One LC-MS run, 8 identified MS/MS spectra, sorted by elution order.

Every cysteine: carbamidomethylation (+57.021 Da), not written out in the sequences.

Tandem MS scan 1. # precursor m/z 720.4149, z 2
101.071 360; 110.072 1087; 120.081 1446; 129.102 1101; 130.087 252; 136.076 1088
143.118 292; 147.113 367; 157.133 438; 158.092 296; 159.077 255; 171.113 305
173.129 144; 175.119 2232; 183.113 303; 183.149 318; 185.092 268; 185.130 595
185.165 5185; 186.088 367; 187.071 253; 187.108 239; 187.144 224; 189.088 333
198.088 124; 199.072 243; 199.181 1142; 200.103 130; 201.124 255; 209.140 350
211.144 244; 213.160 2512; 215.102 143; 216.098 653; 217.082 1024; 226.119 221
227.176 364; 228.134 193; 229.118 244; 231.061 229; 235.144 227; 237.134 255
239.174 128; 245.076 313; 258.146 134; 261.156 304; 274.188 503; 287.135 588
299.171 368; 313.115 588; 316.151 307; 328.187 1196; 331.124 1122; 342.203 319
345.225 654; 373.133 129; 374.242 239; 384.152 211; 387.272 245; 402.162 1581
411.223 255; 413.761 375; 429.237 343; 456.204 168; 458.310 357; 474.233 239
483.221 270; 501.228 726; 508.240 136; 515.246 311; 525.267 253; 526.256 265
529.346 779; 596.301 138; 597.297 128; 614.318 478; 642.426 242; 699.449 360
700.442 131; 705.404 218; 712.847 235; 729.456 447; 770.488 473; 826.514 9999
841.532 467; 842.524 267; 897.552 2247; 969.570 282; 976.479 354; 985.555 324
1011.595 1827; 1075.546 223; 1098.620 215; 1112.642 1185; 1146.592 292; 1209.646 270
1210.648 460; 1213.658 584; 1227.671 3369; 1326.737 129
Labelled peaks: 175.119 is y1 +R, 274.188 is y2 +V, 345.225 is y3 +A, 458.310 is y4 +L, 529.346 is y5 +A, 642.426 is y6 +L, 729.456 is y7 +S, 826.514 is y8 +P, 413.761 is y8^2+, 897.552 is y9 +A, 1011.595 is y10 +N, 1112.642 is y11 +T, 1227.671 is y12 +D, 1326.737 is y13 +V, 213.160 is b2 +IV, 328.187 is b3 +D, 429.237 is b4 +T, 614.318 is b6 +NA, 158.092 is y1-NH3, 1210.648 is y12-NH3, 411.223 is b4-H2O, 525.267 is b5-H2O, 526.256 is b5-NH3, 596.301 is b6-H2O, 185.165 is a2, 143.118 is int AV-CO, 157.133 is int LA-CO, 171.113 is int AV, 173.129 is int SL-CO, 183.113 is int SL-H2O, 185.092 is int PS, 185.130 is int LA, 186.088 is int NA, 187.108 is int VD-CO, 189.088 is int DT-CO, 198.088 is int TN-H2O, 199.072 is int DT-H2O, 201.124 is int SL, 215.102 is int VD, 216.098 is int TN, 217.082 is int DT, 287.135 is int TNA, 313.115 is int DTN-H2O, 316.151 is int VDT, 331.124 is int DTN, 402.162 is int DTNA
ID: IVDTNAPSLALAVR, probability 99%
Molecular formula: C63H110N18O20
Mass error: +0.6 ppm
Bond coverage: 13 of 13
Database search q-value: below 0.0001

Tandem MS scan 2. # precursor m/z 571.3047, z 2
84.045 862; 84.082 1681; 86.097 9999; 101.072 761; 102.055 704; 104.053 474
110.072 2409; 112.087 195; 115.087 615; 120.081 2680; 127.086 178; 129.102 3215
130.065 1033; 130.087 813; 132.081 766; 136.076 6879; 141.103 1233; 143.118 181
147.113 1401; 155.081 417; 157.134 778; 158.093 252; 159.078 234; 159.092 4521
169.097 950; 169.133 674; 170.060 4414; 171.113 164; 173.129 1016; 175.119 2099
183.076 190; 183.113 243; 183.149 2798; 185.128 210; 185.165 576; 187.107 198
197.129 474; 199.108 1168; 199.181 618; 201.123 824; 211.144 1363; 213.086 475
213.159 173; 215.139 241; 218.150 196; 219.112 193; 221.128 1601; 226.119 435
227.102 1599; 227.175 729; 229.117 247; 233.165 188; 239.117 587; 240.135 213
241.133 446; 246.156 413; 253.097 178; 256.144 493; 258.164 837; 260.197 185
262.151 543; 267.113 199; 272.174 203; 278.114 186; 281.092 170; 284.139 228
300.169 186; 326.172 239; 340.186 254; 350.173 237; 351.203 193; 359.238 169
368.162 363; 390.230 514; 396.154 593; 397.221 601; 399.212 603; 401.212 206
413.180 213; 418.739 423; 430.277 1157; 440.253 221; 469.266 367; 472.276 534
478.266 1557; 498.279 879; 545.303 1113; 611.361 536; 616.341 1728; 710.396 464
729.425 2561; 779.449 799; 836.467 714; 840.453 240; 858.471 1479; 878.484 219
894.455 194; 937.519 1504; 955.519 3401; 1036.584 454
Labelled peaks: 175.119 is y1 +R, 246.156 is y2 +A, 359.238 is y3 +L, 430.277 is y4 +A, 545.303 is y5 +D, 616.341 is y6 +A, 729.425 is y7 +L, 858.471 is y8 +E, 955.519 is y9 +P, 478.266 is y9^2+, 284.139 is b2 +WP, 413.180 is b3 +E, 158.093 is y1-NH3, 840.453 is y8-H2O, 256.144 is a2, 340.186 is int PEL, 84.045 is imm(E-H2O), 86.097 is imm(L/I), 102.055 is imm(E), 112.087 is imm(R-NH3), 159.092 is imm(W)
ID: WPELADALAR, probability 99%
Molecular formula: C52H80N14O15
Mass error: +1.8 ppm
Bond coverage: 9 of 9
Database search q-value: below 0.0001

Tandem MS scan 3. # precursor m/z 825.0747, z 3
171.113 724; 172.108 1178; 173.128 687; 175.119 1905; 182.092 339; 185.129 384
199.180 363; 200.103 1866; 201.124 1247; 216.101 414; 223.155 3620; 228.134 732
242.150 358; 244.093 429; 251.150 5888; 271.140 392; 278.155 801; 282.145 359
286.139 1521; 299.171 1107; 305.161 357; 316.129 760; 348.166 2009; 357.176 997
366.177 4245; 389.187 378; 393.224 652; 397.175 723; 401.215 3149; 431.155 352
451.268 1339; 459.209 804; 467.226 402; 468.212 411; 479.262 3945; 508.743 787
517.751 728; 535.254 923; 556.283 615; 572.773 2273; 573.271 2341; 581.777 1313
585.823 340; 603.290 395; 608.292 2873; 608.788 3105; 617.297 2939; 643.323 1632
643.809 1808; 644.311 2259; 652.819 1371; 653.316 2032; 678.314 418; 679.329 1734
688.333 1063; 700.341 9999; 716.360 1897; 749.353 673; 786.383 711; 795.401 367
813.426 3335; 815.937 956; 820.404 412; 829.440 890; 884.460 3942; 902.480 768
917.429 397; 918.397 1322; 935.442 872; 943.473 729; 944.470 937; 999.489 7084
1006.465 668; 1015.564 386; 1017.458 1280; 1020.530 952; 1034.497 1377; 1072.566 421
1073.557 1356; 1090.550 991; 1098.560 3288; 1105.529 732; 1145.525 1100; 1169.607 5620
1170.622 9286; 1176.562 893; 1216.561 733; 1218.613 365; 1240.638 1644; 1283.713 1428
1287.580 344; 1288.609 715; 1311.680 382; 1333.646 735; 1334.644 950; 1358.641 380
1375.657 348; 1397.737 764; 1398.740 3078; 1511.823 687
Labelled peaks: 175.119 is y1 +R, 393.224 is y3 +AF, 556.283 is y4 +Y, 643.323 is y5 +S, 700.341 is y6 +G, 813.426 is y7 +L, 884.460 is y8 +A, 999.489 is y9 +D, 1098.560 is y10 +V, 1169.607 is y11 +A, 1240.638 is y12 +A, 1311.680 is y13 +A, 200.103 is b2 +QA, 299.171 is b3 +V, 468.212 is b9^2+, 1034.497 is b10 +V, 517.751 is b10^2+, 581.777 is b11^2+ +Q, 617.297 is b12^2+ +A, 652.819 is b13^2+ +A, 1375.657 is b14 +A, 688.333 is b14^2+, 305.161 is y2-NH3, 182.092 is b2-H2O, 282.145 is b3-NH3, 397.175 is b4-NH3, 467.226 is b5-H2O, 918.397 is b9-NH3, 459.209 is b9-H2O^2+, 1017.458 is b10-NH3, 508.743 is b10-H2O^2+, 1145.525 is b11-NH3, 572.773 is b11-H2O^2+, 573.271 is b11-NH3^2+, 1216.561 is b12-NH3, 608.292 is b12-H2O^2+, 608.788 is b12-NH3^2+, 1287.580 is b13-NH3, 643.809 is b13-H2O^2+, 644.311 is b13-NH3^2+, 1358.641 is b14-NH3, 679.329 is b14-H2O^2+, 786.383 is b16-H2O^2+, 172.108 is a2, 171.113 is int AV, 185.129 is int AL, 228.134 is int VQ, 242.150 is int AAV, 271.140 is int QAA, 286.139 is int AVD, 357.176 is int EVQ, 653.316 is b13^2+ 13C
ID: QAVDAPHSEVQAAAVDALGSYAFR, probability 99%
Molecular formula: C108H165N31O36
Mass error: -0.4 ppm
Bond coverage: 16 of 23
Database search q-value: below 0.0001
Apparently also in the isolation window: HLDLPPEVLVQEMK, charge 2, m/z 824.44; its peaks: 251.150 is b2, 278.155 is y2, 366.177 is b3, 479.262 is b4, 535.254 is y4, 1072.566 is y9, 1397.737 is y12

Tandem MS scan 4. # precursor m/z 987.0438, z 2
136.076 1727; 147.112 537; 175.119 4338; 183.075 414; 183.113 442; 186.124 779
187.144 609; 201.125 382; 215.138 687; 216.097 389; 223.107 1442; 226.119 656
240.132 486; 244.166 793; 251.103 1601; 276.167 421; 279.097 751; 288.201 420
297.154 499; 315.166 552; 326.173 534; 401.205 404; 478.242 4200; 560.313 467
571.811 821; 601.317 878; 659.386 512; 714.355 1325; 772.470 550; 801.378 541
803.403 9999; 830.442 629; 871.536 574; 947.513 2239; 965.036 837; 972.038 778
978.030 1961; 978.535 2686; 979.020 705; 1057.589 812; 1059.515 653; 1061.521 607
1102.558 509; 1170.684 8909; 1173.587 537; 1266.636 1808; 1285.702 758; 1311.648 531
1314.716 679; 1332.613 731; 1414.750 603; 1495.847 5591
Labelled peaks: 175.119 is y1 +R, 560.313 is y6, 659.386 is y7 +V, 772.470 is y8 +I, 871.536 is y9 +V, 1057.589 is y11 +GE, 1170.684 is y12 +L, 1285.702 is y13 +D, 1495.847 is y15 +PL, 251.103 is b2 +SY, 478.242 is b4 +AR, 803.403 is b7 +PLD, 1102.558 is b10 +LGE, 601.317 is b11^2+ +V, 1314.716 is b12 +I, 223.107 is a2, 978.030 is p-H2O^2+, 978.535 is p-NH3^2+, 183.113 is int TV-H2O, 201.125 is int TV, 216.097 is int GGT, 315.166 is int VGGT, 326.173 is int PLD, 136.076 is imm(Y)
ID: SYARPLDLGEVIVGGTVAR, probability 99%
Molecular formula: C87H145N25O27
Mass error: -0.6 ppm
Bond coverage: 10 of 18
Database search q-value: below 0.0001

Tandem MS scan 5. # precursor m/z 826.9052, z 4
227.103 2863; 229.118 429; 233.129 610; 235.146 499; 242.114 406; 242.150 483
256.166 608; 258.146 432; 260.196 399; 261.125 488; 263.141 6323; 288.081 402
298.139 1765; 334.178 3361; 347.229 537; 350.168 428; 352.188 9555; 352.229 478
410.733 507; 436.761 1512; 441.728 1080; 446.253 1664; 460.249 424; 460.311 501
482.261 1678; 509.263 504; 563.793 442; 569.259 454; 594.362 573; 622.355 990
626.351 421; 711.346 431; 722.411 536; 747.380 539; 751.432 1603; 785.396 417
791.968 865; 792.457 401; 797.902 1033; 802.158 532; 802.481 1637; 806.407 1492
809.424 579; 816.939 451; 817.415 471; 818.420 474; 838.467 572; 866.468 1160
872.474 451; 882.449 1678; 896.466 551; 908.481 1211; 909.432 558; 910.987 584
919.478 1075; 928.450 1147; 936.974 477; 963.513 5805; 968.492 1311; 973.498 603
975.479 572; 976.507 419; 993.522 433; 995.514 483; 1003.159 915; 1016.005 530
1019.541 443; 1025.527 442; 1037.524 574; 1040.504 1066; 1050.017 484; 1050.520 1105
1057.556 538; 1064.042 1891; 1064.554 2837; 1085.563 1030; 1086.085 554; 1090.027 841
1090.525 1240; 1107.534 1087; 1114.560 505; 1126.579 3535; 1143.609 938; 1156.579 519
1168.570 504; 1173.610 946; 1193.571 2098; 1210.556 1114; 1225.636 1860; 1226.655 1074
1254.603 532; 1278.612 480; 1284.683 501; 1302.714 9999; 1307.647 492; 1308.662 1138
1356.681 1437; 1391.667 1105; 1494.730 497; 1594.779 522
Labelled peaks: 260.196 is y2 +LK, 347.229 is y3 +S, 460.311 is y4 +L, 751.432 is y6 +YQ, 866.468 is y7 +D, 963.513 is y8 +P, 482.261 is y8^2+, 1126.579 is y9 +Y, 563.793 is y9^2+, 1225.636 is y10 +V, 1356.681 is y11 +M, 747.380 is y12^2+ +H, 1594.779 is y13 +T, 797.902 is y13^2+, 910.987 is y15^2+ +LI, 968.492 is y16^2+ +D, 1050.017 is y17^2+ +Y, 1107.534 is y18^2+ +D, 1193.571 is y20^2+ +GD, 1278.612 is y22^2+ +GI, 1391.667 is y24^2+ +PE, 1003.159 is y26^3+ +PK, 298.139 is b3 +APE, 806.407 is b8, 919.478 is b9 +I, 460.249 is b9^2+, 976.507 is b10 +G, 1040.504 is b19^2+, 1090.027 is b20^2+ +V, 288.081 is int GDD, 569.259 is int PEGIGD, 622.355 is int PKPEGI, 1050.520 is y17^2+ 13C, 1090.525 is b20^2+ 13C
ID: APEPKPEGIGDDYDLITHMVYPDYQLSLK, probability 99%
Molecular formula: C150H226N34O48S
Mass error: -2.8 ppm
Bond coverage: 21 of 28
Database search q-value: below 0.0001

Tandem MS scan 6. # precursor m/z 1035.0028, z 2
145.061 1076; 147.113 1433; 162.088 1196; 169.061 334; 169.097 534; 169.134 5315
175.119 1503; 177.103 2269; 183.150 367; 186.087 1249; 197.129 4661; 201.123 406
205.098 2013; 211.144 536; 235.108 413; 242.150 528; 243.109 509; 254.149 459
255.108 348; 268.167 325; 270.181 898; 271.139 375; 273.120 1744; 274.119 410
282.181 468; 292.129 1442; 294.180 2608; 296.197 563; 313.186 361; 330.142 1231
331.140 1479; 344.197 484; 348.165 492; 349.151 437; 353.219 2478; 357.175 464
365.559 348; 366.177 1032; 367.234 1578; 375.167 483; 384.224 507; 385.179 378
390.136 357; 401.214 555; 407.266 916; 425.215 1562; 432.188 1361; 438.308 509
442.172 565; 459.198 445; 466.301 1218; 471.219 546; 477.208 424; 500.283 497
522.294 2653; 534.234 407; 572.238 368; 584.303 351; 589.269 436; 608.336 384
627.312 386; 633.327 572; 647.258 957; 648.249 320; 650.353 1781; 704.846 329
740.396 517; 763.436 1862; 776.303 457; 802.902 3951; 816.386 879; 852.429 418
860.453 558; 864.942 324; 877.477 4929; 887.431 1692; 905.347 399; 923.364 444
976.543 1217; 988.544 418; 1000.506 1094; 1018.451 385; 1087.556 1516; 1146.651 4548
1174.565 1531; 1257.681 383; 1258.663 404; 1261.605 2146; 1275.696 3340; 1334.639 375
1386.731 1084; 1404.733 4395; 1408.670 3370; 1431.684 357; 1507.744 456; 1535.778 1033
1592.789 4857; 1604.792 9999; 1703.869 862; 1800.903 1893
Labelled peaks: 147.113 is y1 +K, 294.180 is y2 +F, 407.266 is y3 +L, 522.294 is y4 +D, 650.353 is y5 +Q, 763.436 is y6 +L, 877.477 is y7 +N, 976.543 is y8 +V, 1146.651 is y10 +IG, 1275.696 is y11 +E, 1404.733 is y12 +E, 1535.778 is y13 +M, 1592.789 is y14 +G, 205.098 is b2 +GF, 292.129 is b3 +S, 349.151 is b4 +G, 477.208 is b5 +Q, 534.234 is b6 +G, 923.364 is b9 +MEE, 633.327 is y5-NH3, 860.453 is y7-NH3, 1257.681 is y11-H2O, 1258.663 is y11-NH3, 1386.731 is y12-H2O, 852.429 is y15-NH3^2+, 274.119 is b3-H2O, 331.140 is b4-H2O, 459.198 is b5-H2O, 647.258 is b7-H2O, 648.249 is b7-NH3, 776.303 is b8-H2O, 905.347 is b9-H2O, 177.103 is a2, 145.061 is int SG, 186.087 is int GQ, 235.108 is int FS, 242.150 is int LQ, 243.109 is int GQG, 255.108 is int SGQ-H2O, 271.139 is int GVN, 273.120 is int SGQ, 330.142 is int SGQG, 357.175 is int LQD, 384.224 is int IGVN, 390.136 is int MEE, 471.219 is int NLQD
ID: GFSGQGMEEIGVNLQDLFK, probability 99%
Molecular formula: C91H141N23O30S
Mass error: -1.2 ppm
Bond coverage: 16 of 18
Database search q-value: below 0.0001
Apparently also in the isolation window: VGIPVPVFSSSLAYLDSYR, charge 2, m/z 1035.55; its peaks: 175.119 is y1, 270.181 is b3, 367.234 is b4, 425.215 is y3, 466.301 is b5, 816.386 is y6, 887.431 is y7, 1000.506 is y8, 1261.605 is y11, 1408.670 is y12, 1507.744 is y13, 1604.792 is y14, 1703.869 is y15

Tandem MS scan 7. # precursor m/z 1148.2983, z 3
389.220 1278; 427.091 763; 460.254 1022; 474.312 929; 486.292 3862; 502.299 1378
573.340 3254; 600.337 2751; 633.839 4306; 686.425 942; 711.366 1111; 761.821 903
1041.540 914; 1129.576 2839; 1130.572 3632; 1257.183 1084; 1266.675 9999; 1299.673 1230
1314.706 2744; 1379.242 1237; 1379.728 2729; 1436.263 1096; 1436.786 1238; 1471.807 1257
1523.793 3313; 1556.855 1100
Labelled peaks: 486.292 is y4, 600.337 is y5 +N, 1041.540 is y9, 1266.675 is y11 +PQ, 633.839 is y11^2+, 1523.793 is y13 +WA, 1257.183 is y23^2+, 1314.706 is y24^2+ +D, 1379.242 is y25^2+ +E, 389.220 is b4, 502.299 is b5 +L, 573.340 is b6 +A, 686.425 is b7 +L, 711.366 is y6-NH3
ID: AFLGLALEDGASPRPVVLIWAPQDVVQNPELK, probability 90%
Molecular formula: C159H252N40O45
Mass error: +2.0 ppm
Bond coverage: 11 of 31
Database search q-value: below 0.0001

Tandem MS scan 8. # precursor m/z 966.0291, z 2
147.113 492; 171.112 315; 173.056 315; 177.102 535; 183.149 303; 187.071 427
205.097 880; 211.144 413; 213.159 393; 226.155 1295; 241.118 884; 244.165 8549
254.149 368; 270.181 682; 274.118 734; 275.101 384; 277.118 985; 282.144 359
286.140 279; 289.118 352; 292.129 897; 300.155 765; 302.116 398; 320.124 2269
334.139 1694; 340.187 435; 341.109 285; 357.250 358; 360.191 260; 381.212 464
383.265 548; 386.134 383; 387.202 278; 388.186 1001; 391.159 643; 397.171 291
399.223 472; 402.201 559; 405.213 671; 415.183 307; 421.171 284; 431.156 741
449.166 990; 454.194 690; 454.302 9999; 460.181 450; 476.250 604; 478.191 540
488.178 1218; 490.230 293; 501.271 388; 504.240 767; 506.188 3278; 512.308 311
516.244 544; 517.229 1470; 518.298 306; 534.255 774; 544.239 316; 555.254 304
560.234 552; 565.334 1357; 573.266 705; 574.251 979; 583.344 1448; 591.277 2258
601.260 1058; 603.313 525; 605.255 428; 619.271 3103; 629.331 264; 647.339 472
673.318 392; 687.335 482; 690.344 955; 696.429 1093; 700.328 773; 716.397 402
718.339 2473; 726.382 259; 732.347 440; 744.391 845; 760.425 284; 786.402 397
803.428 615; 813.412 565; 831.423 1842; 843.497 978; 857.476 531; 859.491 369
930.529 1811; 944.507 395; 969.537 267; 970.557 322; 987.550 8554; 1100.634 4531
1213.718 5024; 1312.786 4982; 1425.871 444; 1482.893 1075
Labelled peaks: 147.113 is y1 +K, 244.165 is y2 +P, 357.250 is y3 +L, 454.302 is y4 +P, 583.344 is y5 +E, 696.429 is y6 +L, 843.497 is y7 +F, 930.529 is y8 +S, 987.550 is y9 +G, 1100.634 is y10 +I, 1213.718 is y11 +L, 1312.786 is y12 +V, 1425.871 is y13 +I, 1482.893 is y14 +G, 173.056 is b2 +DG, 320.124 is b3 +F, 449.166 is b4 +E, 506.188 is b5 +G, 619.271 is b6 +I, 718.339 is b7 +V, 831.423 is b8 +L, 944.507 is b9 +I, 226.155 is y2-H2O, 565.334 is y5-H2O, 969.537 is y9-H2O, 302.116 is b3-H2O, 431.156 is b4-H2O, 488.178 is b5-H2O, 601.260 is b6-H2O, 700.328 is b7-H2O, 813.412 is b8-H2O, 292.129 is a3, 421.171 is a4, 478.191 is a5, 591.277 is a6, 690.344 is a7, 803.428 is a8, 171.112 is int GI, 177.102 is int GF-CO, 183.149 is int PL-CO, 187.071 is int EG, 205.097 is int GF, 211.144 is int PL, 213.159 is int IV, 270.181 is int GIV, 277.118 is int FE, 282.144 is int EGI-H2O, 300.155 is int EGI, 334.139 is int GFE, 340.187 is int LEP, 383.265 is int GIVL, 391.159 is int GFEG, 399.223 is int EGIV, 405.213 is int IGSF
ID: DGFEGIVLIGSFLEPLPK, probability 99%
Molecular formula: C92H143N19O26
Mass error: -0.8 ppm
Bond coverage: 16 of 17
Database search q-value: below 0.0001

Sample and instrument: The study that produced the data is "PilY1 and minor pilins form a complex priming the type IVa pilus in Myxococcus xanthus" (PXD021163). Taxon: Myxococcus xanthus DK 1622. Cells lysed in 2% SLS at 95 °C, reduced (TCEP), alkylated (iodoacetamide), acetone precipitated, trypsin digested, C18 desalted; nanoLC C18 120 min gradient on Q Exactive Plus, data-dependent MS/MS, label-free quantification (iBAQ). The sample: strain: DK1622 derivative. The digesting enzyme was trypsin.